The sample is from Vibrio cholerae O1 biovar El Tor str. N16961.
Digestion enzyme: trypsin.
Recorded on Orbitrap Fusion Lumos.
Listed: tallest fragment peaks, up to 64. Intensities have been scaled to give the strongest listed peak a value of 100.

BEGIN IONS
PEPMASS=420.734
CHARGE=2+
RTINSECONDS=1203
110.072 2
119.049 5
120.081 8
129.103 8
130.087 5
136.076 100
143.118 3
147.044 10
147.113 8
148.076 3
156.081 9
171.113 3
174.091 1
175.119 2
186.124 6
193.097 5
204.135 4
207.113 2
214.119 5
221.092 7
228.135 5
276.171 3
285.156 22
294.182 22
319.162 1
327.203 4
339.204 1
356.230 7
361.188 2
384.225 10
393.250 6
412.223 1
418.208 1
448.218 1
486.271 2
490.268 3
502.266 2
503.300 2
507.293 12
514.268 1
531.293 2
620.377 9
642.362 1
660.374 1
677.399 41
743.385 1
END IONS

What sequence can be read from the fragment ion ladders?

The precursor has m/z 420.734 and charge 2+, which gives a neutral mass of 839.453 Da.

y series (read from the C-terminus; start 19.018, water plus a proton):
y1 147.113: +128.095 = K
y2 294.182: +147.069 = F
y3 393.250: +99.068 = V
y4 507.293: +114.043 = N
y5 620.377: +113.084 = L/I
y6 677.399: +57.022 = G
End of the y ladder to MH+: 163.06 = Y

b ions in order from the N-terminus, measured from a proton (1.007):
b2 221.092: +220.085 = a gap that may be G + Y (this step gives no order)
b4 448.218: +227.126 = a gap that may be A + R, or L/I + N, or Q + V (this step gives no order)
End of the b ladder to MH+ - H2O: 374.23 = unidentified residues

Peptide matched to the spectrum: YGINVFK, computed mass 839.454 Da. The mass differences alone cannot distinguish L from I.

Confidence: confident
Fragment assignments: immonium Y = 136.076, y6+ = 677.399, int GIN = 285.156, y2+ = 294.182, y4+ = 507.293, int GINV = 384.225, y5+ = 620.377, y1+ = 147.113, y1-H2O+ = 129.103, immonium F = 120.081, b2+ = 221.092, y3+ = 393.250, int NV-CO = 186.124, int IN = 228.135, y1-NH3+ = 130.087, int NV = 214.119, a2+ = 193.097, int INV = 327.203, y2-H2O+ = 276.171, int GI-CO = 143.118, int GI = 171.113, y4-NH3+ = 490.268, int NVF = 361.188, b4+ = 448.218, y6++ = 339.204, y6-NH3+ = 660.374, precursor-NH3++ = 412.223